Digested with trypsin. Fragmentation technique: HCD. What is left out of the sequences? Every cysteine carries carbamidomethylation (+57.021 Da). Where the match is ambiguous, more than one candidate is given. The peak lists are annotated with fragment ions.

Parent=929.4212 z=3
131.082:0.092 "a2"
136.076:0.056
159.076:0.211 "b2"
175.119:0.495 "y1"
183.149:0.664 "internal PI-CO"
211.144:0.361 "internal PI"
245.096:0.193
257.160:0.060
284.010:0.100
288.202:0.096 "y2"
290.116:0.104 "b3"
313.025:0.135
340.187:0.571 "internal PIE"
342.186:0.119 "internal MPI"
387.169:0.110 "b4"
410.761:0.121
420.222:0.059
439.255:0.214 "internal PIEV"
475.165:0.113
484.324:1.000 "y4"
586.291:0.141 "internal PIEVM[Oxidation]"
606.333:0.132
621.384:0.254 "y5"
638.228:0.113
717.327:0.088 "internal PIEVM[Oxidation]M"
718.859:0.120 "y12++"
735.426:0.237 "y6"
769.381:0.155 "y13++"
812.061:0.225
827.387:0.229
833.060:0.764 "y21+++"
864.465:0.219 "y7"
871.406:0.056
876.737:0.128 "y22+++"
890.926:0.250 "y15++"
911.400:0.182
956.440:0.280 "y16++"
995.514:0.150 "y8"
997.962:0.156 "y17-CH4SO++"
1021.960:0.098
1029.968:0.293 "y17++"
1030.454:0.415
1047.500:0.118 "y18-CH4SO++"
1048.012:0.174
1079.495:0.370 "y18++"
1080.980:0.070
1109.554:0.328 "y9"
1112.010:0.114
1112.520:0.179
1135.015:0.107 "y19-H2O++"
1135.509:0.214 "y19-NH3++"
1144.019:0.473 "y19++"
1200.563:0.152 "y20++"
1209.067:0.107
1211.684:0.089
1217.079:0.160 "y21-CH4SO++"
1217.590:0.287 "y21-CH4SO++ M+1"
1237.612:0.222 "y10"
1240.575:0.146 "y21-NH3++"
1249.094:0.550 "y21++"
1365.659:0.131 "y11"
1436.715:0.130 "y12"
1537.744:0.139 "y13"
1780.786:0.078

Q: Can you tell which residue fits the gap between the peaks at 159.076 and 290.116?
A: The residue mass of methionine (M) is 131.040, which matches the gap of 131.040.

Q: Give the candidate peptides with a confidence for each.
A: SAMPIEVM[Oxidation]MNETAQQNMENHPVIR (fairly high) / SAMPIEVMM[Oxidation]NETAQQNMENHPVIR (very low)
The doubt is over which residue is modified.